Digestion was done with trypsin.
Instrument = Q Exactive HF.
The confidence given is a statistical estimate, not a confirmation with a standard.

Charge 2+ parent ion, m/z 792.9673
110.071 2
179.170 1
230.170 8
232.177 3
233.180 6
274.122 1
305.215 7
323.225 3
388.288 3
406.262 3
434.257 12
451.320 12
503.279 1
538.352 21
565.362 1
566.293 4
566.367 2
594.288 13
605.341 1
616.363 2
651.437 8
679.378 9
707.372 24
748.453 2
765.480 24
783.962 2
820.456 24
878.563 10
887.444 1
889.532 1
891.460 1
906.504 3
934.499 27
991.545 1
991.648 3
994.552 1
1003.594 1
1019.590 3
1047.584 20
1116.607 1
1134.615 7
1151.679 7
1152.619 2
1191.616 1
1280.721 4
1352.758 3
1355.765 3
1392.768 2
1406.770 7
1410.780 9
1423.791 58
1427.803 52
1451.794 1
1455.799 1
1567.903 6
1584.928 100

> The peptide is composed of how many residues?
Residue count: 8.

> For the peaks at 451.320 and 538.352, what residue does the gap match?
The residue mass of serine (S) is 87.032, which matches the gap of 87.032.

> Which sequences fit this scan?
  [+304.2071]-EC[+57.0215]LINISK[+304.2071], almost certain, 99%

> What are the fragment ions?
451.320 -> y1, 538.352 -> y2, 651.437 -> y3, 765.480 -> y4, 878.563 -> y5, 991.648 -> y6, 1151.679 -> y7, 434.257 -> b1, 594.288 -> b2, 707.372 -> b3, 820.456 -> b4, 934.499 -> b5, 1047.584 -> b6, 1134.615 -> b7, 748.453 -> y4-NH3, 1116.607 -> b7-H2O, 406.262 -> a1, 566.293 -> a2, 679.378 -> a3, 906.504 -> a5, 1019.590 -> a6, 783.962 -> prec-H2O^2+, 1584.928 -> prec, 274.122 -> int(C[+57.0215]L), 305.215 -> whole tag

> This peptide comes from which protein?
Neurofibromin (Nf1, P97526), residues 41 to 48.

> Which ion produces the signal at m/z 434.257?
It is b1 at m/z 434.257: the first residue (E), charge 1+.